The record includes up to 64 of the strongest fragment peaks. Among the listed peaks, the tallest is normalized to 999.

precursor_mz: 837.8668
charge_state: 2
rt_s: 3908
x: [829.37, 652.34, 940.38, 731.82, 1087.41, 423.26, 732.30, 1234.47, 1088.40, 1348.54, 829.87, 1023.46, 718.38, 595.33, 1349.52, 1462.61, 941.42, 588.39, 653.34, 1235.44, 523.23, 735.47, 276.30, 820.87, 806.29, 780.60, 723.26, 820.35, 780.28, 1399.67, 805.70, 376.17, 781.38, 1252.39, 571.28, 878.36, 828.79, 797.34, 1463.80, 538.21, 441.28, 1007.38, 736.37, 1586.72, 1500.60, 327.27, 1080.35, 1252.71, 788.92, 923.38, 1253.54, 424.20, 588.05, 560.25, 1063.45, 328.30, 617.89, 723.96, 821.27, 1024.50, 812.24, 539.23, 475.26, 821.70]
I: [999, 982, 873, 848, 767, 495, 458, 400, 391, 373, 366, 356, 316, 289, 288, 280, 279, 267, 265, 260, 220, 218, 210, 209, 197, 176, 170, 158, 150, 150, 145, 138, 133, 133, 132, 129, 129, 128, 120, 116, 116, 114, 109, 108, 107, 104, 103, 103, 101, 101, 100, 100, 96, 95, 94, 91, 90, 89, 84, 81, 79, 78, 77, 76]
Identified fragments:
276.30 → y2
327.27 → b3
423.26 → y3
441.28 → b4
538.21 → y4
560.25 → a5
571.28 → b5-NH3
588.39 → b5
595.33 → y5
617.89 → y10^2
652.34 → y6
653.34 → y6+i
718.38 → b6-NH3
731.82 → y12^2
735.47 → b6
736.37 → b6+i
780.28 → y7
828.79 → precursor-H2O^2
878.36 → b7-NH3
923.38 → y8-NH3
940.38 → y8
941.42 → y8+i
1023.46 → b8
1024.50 → b8+i
1063.45 → b9-NH3
1080.35 → b9
1087.41 → y9
1088.40 → y9+i
1234.47 → y10
1235.44 → y10+i
1252.39 → b11
1348.54 → y11
1349.52 → y11+i
1399.67 → b12
1462.61 → y12
1463.80 → y12+i
1500.60 → b13
ID: VINNFM[+15.9949]C[+57.0215]QGGDFTR
Confidence: 99%
Modified residues: oxidation on M6 and carbamidomethylation on C7; Elemental formula: C70H107N21O23S2; Calculated mass: 1673.7290 Da; Error: -5.9 ppm; Intensity explained: 68%; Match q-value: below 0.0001; Protein's organism: Prymnesium parvum

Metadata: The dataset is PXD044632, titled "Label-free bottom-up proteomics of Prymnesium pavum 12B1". Organism: Prymnesium parvum. The sample: strain: 12B1; material: lyophilized cell pellet; extract: tryptic peptides (urea/SDS lysate). Proteolytic enzyme: trypsin. Run on Orbitrap Fusion, fragmented with CID. The fragment scans are low resolution (about ±0.5 m/z).